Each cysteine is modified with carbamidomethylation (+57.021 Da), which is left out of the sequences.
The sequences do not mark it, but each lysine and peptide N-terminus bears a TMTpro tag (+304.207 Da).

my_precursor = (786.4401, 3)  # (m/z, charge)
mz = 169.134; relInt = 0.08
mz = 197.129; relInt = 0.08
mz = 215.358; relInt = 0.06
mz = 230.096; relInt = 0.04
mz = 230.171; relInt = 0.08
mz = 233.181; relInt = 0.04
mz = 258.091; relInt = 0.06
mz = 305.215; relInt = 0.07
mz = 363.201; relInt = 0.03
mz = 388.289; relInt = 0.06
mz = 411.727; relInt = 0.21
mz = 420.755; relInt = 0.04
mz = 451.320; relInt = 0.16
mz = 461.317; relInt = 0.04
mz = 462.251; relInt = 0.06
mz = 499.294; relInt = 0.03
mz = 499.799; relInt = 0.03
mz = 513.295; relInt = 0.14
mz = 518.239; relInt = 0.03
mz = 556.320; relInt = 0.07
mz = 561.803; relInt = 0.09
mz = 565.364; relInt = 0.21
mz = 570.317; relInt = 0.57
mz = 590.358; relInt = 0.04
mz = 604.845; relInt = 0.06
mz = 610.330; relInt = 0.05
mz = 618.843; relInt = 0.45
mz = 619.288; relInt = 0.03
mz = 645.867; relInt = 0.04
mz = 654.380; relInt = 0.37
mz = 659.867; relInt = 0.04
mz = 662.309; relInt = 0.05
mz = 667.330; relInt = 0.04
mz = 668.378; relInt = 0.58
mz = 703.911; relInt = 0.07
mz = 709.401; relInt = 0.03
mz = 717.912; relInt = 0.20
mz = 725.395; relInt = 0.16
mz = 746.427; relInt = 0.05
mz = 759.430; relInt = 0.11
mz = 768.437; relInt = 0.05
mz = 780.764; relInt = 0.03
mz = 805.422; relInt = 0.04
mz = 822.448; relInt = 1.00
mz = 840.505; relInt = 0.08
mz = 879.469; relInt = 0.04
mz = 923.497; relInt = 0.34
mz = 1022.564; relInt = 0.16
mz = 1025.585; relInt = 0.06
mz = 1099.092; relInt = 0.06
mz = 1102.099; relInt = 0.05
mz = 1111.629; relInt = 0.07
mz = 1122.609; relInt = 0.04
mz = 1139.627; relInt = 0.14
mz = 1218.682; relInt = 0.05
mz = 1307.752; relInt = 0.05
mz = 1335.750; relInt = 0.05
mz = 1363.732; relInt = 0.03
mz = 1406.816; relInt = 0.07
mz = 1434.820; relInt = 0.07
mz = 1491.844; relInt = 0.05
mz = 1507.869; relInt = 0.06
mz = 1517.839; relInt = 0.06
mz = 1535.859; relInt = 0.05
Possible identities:
#1 RELHGQNPVVTPCNK, probability 0.99
Calculated monoisotopic mass: 2356.2931 Da; Bond coverage: 12 of 14; Protein's organism: Homo sapiens; Measured neutral mass: 2356.298 Da
Peaks accounted for:
mz = 169.134; relInt = 0.08; assignment = internal PV-CO
mz = 197.129; relInt = 0.08; assignment = internal PV
mz = 215.358; relInt = 0.06; assignment = unassigned
mz = 230.096; relInt = 0.04; assignment = internal PC-CO
mz = 230.171; relInt = 0.08; assignment = unassigned
mz = 233.181; relInt = 0.04; assignment = unassigned
mz = 258.091; relInt = 0.06; assignment = internal PC
mz = 305.215; relInt = 0.07; assignment = tag ion
mz = 363.201; relInt = 0.03; assignment = y3++
mz = 388.289; relInt = 0.06; assignment = unassigned
mz = 411.727; relInt = 0.21; assignment = y4++
mz = 420.755; relInt = 0.04; assignment = b4++
mz = 451.320; relInt = 0.16; assignment = y1
mz = 461.317; relInt = 0.04; assignment = b1
mz = 462.251; relInt = 0.06; assignment = y5++
mz = 499.294; relInt = 0.03; assignment = unassigned
mz = 499.799; relInt = 0.03; assignment = unassigned
mz = 513.295; relInt = 0.14; assignment = b6++
mz = 518.239; relInt = 0.03; assignment = unassigned
mz = 556.320; relInt = 0.07; assignment = unassigned
mz = 561.803; relInt = 0.09; assignment = b7-NH3++
mz = 565.364; relInt = 0.21; assignment = y2
mz = 570.317; relInt = 0.57; assignment = b7++
mz = 590.358; relInt = 0.04; assignment = b2
mz = 604.845; relInt = 0.06; assignment = unassigned
mz = 610.330; relInt = 0.05; assignment = b8-NH3++
mz = 618.843; relInt = 0.45; assignment = b8++
mz = 619.288; relInt = 0.03; assignment = unassigned
mz = 645.867; relInt = 0.04; assignment = unassigned
mz = 654.380; relInt = 0.37; assignment = unassigned
mz = 659.867; relInt = 0.04; assignment = b9-NH3++
mz = 662.309; relInt = 0.05; assignment = unassigned
mz = 667.330; relInt = 0.04; assignment = unassigned
mz = 668.378; relInt = 0.58; assignment = b9++
mz = 703.911; relInt = 0.07; assignment = unassigned
mz = 709.401; relInt = 0.03; assignment = b10-NH3++
mz = 717.912; relInt = 0.20; assignment = b10++
mz = 725.395; relInt = 0.16; assignment = y3
mz = 746.427; relInt = 0.05; assignment = unassigned
mz = 759.430; relInt = 0.11; assignment = b11-H2O++
mz = 768.437; relInt = 0.05; assignment = b11++
mz = 780.764; relInt = 0.03; assignment = p-NH3+++
mz = 805.422; relInt = 0.04; assignment = y4-NH3
mz = 822.448; relInt = 1.00; assignment = y4
mz = 840.505; relInt = 0.08; assignment = b4
mz = 879.469; relInt = 0.04; assignment = unassigned
mz = 923.497; relInt = 0.34; assignment = y5
mz = 1022.564; relInt = 0.16; assignment = y6
mz = 1025.585; relInt = 0.06; assignment = b6
mz = 1099.092; relInt = 0.06; assignment = unassigned
mz = 1102.099; relInt = 0.05; assignment = unassigned
mz = 1111.629; relInt = 0.07; assignment = a7
mz = 1122.609; relInt = 0.04; assignment = b7-NH3
mz = 1139.627; relInt = 0.14; assignment = b7
mz = 1218.682; relInt = 0.05; assignment = y8
mz = 1307.752; relInt = 0.05; assignment = a9
mz = 1335.750; relInt = 0.05; assignment = b9
mz = 1363.732; relInt = 0.03; assignment = unassigned
mz = 1406.816; relInt = 0.07; assignment = a10
mz = 1434.820; relInt = 0.07; assignment = b10
mz = 1491.844; relInt = 0.05; assignment = unassigned
mz = 1507.869; relInt = 0.06; assignment = a11
mz = 1517.839; relInt = 0.06; assignment = unassigned
mz = 1535.859; relInt = 0.05; assignment = b11

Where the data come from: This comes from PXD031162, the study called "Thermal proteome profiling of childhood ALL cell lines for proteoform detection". The specimen is from Homo sapiens. Experimental condition: material: cells; health: childhood B cell precursor acute lymphoblastic leukemia; extract: soluble protein after heat treatment; fraction: 57. Proteins were subjected to digestion with trypsin. MS2 spectra: HCD, acquired on Q Exactive HF.